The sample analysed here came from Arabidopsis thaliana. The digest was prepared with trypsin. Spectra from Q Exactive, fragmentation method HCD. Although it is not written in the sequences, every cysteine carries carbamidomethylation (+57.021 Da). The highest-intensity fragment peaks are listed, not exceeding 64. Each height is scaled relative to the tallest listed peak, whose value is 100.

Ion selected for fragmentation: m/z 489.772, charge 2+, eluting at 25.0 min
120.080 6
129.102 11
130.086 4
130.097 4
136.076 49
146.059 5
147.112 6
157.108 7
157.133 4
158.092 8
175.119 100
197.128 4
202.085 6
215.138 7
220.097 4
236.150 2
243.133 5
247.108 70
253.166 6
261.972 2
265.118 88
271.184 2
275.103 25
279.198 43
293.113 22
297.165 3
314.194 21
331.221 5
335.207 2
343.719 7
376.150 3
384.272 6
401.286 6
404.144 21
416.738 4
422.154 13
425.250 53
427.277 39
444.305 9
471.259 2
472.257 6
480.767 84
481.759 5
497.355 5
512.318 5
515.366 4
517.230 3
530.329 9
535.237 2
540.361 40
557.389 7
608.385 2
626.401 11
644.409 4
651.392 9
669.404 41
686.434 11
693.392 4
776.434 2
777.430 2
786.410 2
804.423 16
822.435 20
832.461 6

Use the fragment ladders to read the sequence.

The precursor ion (m/z 489.772, charge 2+) has a neutral mass of 977.529 Da.

The y series goes from the C-terminus, and its starting value is water plus a proton (19.018):
y1 175.119: +156.101 = R
y2 331.221: +156.102 = R
y3 444.305: +113.084 = L/I
y4 557.389: +113.084 = L/I
y5 686.434: +129.045 = E
Subtract the last y ion from the whole peptide (MH+): 292.10 = possibly E + Y (order not shown)

The b ions, taken from the N-terminus, build up from a proton (1.007):
b2 293.113: +292.106 = possibly E + Y (order not shown)
b3 422.154: +129.041 = E
b4 535.237: +113.083 = L/I
b6 804.423: +269.186 = possibly L/I + R (order not shown)
Step from the last b ion to MH+ less water: 156.10 = R

Putting the steps together: <292.106>ELLRR. This is not a full sequence. Leu and Ile weigh the same, so both are written L.

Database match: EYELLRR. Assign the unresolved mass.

The gap of 292.106 is EY, calculated 292.106.
The whole peptide comes to 977.529 Da, against 977.529 measured.

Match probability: 0.99
Explained peaks: 136.076 = imm. Y, 157.108 = y1-18, 158.092 = y1-17, 175.119 = y1, 215.138 = int EL-28, 243.133 = int EL, 265.118 = a2, 275.103 = b2-18, 279.198 = y4^2, 293.113 = b2, 314.194 = y2-17, 331.221 = y2, 335.207 = y5-17^2, 343.719 = y5^2, 404.144 = b3-18, 416.738 = y6-17^2, 422.154 = b3, 425.250 = y6^2, 427.277 = y3-17, 444.305 = y3, 480.767 = parent-18^2, 512.318 = int ELLR, 517.230 = b4-18, 535.237 = b4, 540.361 = y4-17, 557.389 = y4, 669.404 = y5-17, 686.434 = y5, 776.434 = a6, 786.410 = b6-18, 804.423 = b6, 832.461 = y6-17